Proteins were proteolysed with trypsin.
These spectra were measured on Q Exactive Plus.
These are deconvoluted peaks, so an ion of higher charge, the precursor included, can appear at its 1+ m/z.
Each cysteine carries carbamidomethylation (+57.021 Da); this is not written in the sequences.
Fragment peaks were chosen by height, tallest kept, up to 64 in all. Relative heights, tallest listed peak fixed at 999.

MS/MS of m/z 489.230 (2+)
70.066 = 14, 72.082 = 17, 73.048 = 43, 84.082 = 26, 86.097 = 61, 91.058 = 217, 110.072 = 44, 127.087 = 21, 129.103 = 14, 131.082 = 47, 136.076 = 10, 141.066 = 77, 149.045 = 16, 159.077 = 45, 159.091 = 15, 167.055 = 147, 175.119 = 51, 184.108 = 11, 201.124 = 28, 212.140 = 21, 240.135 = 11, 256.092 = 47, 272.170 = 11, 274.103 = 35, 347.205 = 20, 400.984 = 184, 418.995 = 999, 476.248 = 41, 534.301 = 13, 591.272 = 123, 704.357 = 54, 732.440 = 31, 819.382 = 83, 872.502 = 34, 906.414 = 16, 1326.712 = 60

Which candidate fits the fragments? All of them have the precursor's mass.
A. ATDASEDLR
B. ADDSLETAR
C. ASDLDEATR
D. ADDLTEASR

Select C (ASDLDEATR). b and y ions that find a matching peak: 2 for A, 4 for B, 9 for C and 2 for D.

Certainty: almost certain
Fragment annotation:
86.097	imm L/I
131.082	a2
141.066	b2-H2O
159.077	b2
175.119	y1
256.092	b3-H2O
274.103	b3
347.205	y3
476.248	y4
591.272	y5
704.357	y6
819.382	y7
906.414	y8